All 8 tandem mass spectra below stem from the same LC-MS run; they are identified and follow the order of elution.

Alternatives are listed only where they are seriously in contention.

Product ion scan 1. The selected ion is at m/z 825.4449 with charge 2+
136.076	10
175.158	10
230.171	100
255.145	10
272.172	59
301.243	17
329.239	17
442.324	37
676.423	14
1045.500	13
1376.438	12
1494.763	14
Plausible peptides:
1) [TMT6plex]-VLYAC[Carbamidomethyl]QLTAEPR, fairly high
Modifications: a TMT 6/10/11-plex tag on the N-terminus and carbamidomethylation on C5
Monoisotopic mass: 1648.8810 Da
Explained intensity: 88%
Species: Danio rerio
Residues the ladder does not order: C5-E10, P11-R12
Fragment assignments: 136.076 [imm. Y]; 230.171 [whole tag]; 255.145 [y2-NH3]; 272.172 [y2]; 301.243 [a1]; 329.239 [b1]; 442.324 [b2]; 676.423 [b4]; 1045.500 [y9]

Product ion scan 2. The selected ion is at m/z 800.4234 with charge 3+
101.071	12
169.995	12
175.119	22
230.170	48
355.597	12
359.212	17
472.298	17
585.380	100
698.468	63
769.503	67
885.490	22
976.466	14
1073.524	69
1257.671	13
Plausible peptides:
1) [TMT6plex]-ELLIANSQEVPSGESNIVDR, fairly high
Modifications: a TMT 6/10/11-plex tag on the N-terminus
Monoisotopic mass: 2398.2543 Da
Explained intensity: 88%
Species: Danio rerio
Residues the ladder does not order: N6-V10, S12-D19
Fragment assignments: 101.071 [imm. Q]; 175.119 [y1]; 230.170 [whole tag]; 359.212 [b1]; 472.298 [b2]; 585.380 [b3]; 698.468 [b4]; 769.503 [b5]; 976.466 [y9]; 1073.524 [y10]

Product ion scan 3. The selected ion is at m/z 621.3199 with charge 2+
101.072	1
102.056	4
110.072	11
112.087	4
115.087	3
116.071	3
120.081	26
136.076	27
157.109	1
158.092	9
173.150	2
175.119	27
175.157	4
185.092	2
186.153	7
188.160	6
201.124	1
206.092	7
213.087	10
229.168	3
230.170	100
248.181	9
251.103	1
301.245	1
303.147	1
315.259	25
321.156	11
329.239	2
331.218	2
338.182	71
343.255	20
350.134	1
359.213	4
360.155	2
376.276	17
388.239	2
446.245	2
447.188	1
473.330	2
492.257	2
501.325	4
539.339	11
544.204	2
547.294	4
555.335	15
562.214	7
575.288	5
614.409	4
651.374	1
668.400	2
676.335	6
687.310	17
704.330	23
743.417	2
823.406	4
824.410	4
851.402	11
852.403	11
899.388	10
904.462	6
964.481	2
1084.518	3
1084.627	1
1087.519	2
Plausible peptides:
1) [TMT6plex]-IPDFSDYR, fairly high
Modifications: a TMT 6/10/11-plex tag on the N-terminus
Monoisotopic mass: 1240.6291 Da
Explained intensity: 66%
Species: Danio rerio
Residues the ladder does not order: P2-D3, F4-D6
Fragment assignments: 112.087 [imm. R-NH3]; 120.081 [imm. F]; 136.076 [imm. Y]; 157.109 [y1-H2O]; 158.092 [y1-NH3]; 175.119 [y1]; 185.092 [PD-CO internal]; 213.087 [PD internal]; 230.170 [whole tag]; 315.259 [a1]; 321.156 [y2-NH3]; 338.182 [y2]; 343.255 [b1]; 350.134 [DFS internal]; 360.155 [PDF internal]; 447.188 [PDFS internal]; 555.335 [b3]; 562.214 [PDFSD internal]; 687.310 [y5]; 899.388 [y7]; 904.462 [b6]

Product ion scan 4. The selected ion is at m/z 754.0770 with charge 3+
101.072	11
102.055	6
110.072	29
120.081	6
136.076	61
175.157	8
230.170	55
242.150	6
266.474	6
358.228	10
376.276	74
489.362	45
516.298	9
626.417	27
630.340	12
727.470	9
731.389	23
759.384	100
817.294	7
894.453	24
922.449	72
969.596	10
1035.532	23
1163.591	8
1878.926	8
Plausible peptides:
1) [TMT6plex]-QGTNEYIQQLETHIK[TMT6plex], high
Modifications: a TMT 6/10/11-plex tag on the N-terminus and a TMT 6/10/11-plex tag on K15
Monoisotopic mass: 2259.2265 Da
Explained intensity: 95%
Species: Danio rerio
Residues the ladder does not order: G2-T3, L10-E11
Fragment assignments: 101.072 [imm. Q]; 102.055 [imm. E]; 110.072 [imm. H]; 136.076 [imm. Y]; 230.170 [whole tag]; 242.150 [IQ internal]; 358.228 [b1]; 376.276 [y1]; 489.362 [y2]; 516.298 [b3]; 626.417 [y3]; 630.340 [b4]; 727.470 [y4]; 731.389 [a5]; 759.384 [b5]; 894.453 [a6]; 922.449 [b6]; 969.596 [y6]; 1035.532 [b7]; 1163.591 [b8]

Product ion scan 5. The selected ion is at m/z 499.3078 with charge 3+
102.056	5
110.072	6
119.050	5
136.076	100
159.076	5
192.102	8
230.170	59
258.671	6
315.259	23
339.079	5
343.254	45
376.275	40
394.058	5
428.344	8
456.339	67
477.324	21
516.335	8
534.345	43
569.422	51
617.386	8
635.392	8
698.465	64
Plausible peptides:
1) [TMT6plex]-LLLEYTGTK[TMT6plex], high
Modifications: a TMT 6/10/11-plex tag on the N-terminus and a TMT 6/10/11-plex tag on K9
Monoisotopic mass: 1494.9063 Da
Explained intensity: 95%
Residues the ladder does not order: none
Fragment assignments: 102.056 [imm. E]; 136.076 [imm. Y]; 159.076 [TG internal]; 230.170 [whole tag]; 258.671 [y3-H2O++]; 315.259 [a1]; 343.254 [b1]; 376.275 [y1]; 428.344 [a2]; 456.339 [b2]; 477.324 [y2]; 516.335 [y3-H2O]; 534.345 [y3]; 569.422 [b3]; 617.386 [y4-H2O]; 635.392 [y4]; 698.465 [b4]

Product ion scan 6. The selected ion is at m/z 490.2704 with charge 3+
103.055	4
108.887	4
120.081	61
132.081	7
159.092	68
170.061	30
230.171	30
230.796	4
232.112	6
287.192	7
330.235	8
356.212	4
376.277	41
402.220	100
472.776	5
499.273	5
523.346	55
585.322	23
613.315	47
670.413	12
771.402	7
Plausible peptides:
1) [TMT6plex]-GDPNWFFK[TMT6plex], high
Modifications: a TMT 6/10/11-plex tag on the N-terminus and a TMT 6/10/11-plex tag on K8
Monoisotopic mass: 1467.7916 Da
Explained intensity: 85%
Species: Danio rerio
Residues the ladder does not order: none
Fragment assignments: 120.081 [imm. F]; 159.092 [imm. W]; 230.171 [whole tag]; 287.192 [b1]; 376.277 [y1]; 402.220 [b2]; 499.273 [b3]; 523.346 [y2]; 585.322 [a4]; 613.315 [b4]; 670.413 [y3]

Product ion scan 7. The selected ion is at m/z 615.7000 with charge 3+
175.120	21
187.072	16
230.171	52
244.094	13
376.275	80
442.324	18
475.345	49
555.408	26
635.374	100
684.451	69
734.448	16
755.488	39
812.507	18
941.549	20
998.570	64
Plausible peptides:
1) [TMT6plex]-VLLEAGEGLVC[Carbamidomethyl]VK[TMT6plex], high
Modifications: a TMT 6/10/11-plex tag on the N-terminus, carbamidomethylation on C11 and a TMT 6/10/11-plex tag on K13
Monoisotopic mass: 1844.0847 Da
Explained intensity: 96%
Species: Danio rerio
Residues the ladder does not order: V1-L2
Fragment assignments: 187.072 [GE internal]; 230.171 [whole tag]; 244.094 [GEG internal]; 376.275 [y1]; 442.324 [b2]; 475.345 [y2]; 555.408 [b3]; 635.374 [y3]; 684.451 [b4]; 734.448 [y4]; 755.488 [b5]; 812.507 [b6]; 941.549 [b7]; 998.570 [b8]

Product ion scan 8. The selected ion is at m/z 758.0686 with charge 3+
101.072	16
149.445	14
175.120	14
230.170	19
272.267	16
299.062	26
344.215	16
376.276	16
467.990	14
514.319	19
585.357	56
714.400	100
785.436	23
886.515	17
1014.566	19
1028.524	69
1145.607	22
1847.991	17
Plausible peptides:
1) [TMT6plex]-NLGAEAQDVMQQATNAILR, high
Modifications: a TMT 6/10/11-plex tag on the N-terminus
Monoisotopic mass: 2271.1844 Da
Explained intensity: 79%
Species: Danio rerio
Residues the ladder does not order: L2-G3, Q7-D8, Q12-L18
Fragment assignments: 101.072 [imm. Q]; 175.120 [y1]; 230.170 [whole tag]; 344.215 [b1]; 514.319 [b3]; 585.357 [b4]; 714.400 [b5]; 785.436 [b6]; 886.515 [y8]; 1014.566 [y9]; 1028.524 [b8]; 1145.607 [y10]

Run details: organism=Danio rerio. The peptides come from proteins digested with trypsin. The instrument in this experiment was Q Exactive.